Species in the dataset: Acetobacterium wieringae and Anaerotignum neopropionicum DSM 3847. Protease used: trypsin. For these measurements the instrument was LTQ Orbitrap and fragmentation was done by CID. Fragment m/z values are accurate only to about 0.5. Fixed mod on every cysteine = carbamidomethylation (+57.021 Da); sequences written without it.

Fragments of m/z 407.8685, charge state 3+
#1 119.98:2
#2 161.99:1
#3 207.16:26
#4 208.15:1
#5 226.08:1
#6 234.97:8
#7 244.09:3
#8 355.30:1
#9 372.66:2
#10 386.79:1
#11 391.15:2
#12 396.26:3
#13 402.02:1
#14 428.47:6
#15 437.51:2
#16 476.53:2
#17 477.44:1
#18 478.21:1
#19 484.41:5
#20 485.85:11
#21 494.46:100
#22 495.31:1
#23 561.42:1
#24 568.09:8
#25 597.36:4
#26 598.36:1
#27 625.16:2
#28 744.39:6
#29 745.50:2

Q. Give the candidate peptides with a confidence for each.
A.
* SFNEFIEHAK, 99%

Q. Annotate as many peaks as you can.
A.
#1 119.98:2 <?>
#2 161.99:1 <?>
#3 207.16:26 <a2>
#4 208.15:1 <?>
#5 226.08:1 <?>
#6 234.97:8 <b2>
#7 244.09:3 <?>
#8 355.30:1 <?>
#9 372.66:2 <y6^2+>
#10 386.79:1 <?>
#11 391.15:2 <?>
#12 396.26:3 <?>
#13 402.02:1 <?>
#14 428.47:6 <y7-H2O^2+>
#15 437.51:2 <?>
#16 476.53:2 <?>
#17 477.44:1 <?>
#18 478.21:1 <?>
#19 484.41:5 <y4>
#20 485.85:11 <?>
#21 494.46:100 <y8^2+>
#22 495.31:1 <?>
#23 561.42:1 <?>
#24 568.09:8 <y9^2+>
#25 597.36:4 <y5>
#26 598.36:1 <y5 13C>
#27 625.16:2 <?>
#28 744.39:6 <y6>
#29 745.50:2 <y6 13C>

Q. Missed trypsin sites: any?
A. None.

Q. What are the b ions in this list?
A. b2.